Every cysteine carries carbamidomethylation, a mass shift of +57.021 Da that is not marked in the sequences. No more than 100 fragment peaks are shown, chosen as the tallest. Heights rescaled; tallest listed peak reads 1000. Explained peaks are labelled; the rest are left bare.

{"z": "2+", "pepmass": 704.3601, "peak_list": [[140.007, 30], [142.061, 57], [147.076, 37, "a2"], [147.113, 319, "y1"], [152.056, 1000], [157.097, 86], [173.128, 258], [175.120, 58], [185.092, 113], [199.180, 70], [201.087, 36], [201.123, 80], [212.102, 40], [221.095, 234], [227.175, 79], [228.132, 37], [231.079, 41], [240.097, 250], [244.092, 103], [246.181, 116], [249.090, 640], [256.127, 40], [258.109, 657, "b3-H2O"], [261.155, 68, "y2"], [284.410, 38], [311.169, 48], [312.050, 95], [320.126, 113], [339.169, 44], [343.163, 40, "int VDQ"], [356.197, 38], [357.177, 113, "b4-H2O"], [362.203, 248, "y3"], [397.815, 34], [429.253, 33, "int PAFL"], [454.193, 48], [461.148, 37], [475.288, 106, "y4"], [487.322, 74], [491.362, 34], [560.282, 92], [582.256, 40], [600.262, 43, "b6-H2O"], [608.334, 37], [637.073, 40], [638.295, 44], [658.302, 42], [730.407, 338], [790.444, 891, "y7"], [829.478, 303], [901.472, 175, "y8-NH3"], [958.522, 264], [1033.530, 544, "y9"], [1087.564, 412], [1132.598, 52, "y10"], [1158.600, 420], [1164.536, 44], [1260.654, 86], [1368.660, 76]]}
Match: SSTVDQPAFLTNK
Estimated probability: 0.99
Modifications: none | Calculated mass: 1406.7042 Da | Bonds covered: 7 of 12 | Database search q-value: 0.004 | Species: Caenorhabditis elegans | Observed mass: 1406.706 Da

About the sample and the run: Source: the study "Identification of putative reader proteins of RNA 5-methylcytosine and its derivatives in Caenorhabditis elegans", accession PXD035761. Taxonomy: Caenorhabditis elegans. The digesting enzyme was trypsin. Instrument for these spectra: Q Exactive. The peak lists were processed by MaxQuant, which moves fragments of known charge to their 1+ m/z.